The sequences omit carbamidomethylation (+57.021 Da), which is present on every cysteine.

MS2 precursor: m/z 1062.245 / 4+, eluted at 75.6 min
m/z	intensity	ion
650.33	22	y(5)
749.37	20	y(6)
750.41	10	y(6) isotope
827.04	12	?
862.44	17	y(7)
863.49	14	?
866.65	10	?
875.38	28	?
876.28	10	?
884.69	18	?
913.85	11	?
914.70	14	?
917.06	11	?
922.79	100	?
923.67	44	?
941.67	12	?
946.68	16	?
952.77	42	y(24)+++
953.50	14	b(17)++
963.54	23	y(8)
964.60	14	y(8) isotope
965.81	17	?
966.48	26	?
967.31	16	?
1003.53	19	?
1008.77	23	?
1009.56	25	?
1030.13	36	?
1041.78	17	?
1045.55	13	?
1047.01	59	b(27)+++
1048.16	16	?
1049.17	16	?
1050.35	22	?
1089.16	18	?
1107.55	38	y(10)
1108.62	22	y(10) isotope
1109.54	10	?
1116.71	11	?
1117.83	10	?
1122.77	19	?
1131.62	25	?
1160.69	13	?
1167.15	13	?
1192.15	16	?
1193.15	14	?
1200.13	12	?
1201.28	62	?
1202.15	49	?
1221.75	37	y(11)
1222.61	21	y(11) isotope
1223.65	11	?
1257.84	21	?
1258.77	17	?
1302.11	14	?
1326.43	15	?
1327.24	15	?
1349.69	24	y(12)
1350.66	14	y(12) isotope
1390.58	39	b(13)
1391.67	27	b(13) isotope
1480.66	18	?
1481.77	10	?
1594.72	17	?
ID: EGRPFSGVTACLDFCAHAHRDLHNM(ox)QNGSTLVCTLTR at M+1
Assignment confidence: 55%
Other candidates: EGRPFSGVTACLDFCAHAHRDLHNM(ox)QN(deam)GSTLVCTLTR, probability 30%

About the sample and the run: Organism(s): Homo sapiens. Digest: trypsin. Spectra were acquired by CID fragmentation; the instrument was LTQ Orbitrap Elite. Fragment m/z values are accurate only to about 0.5.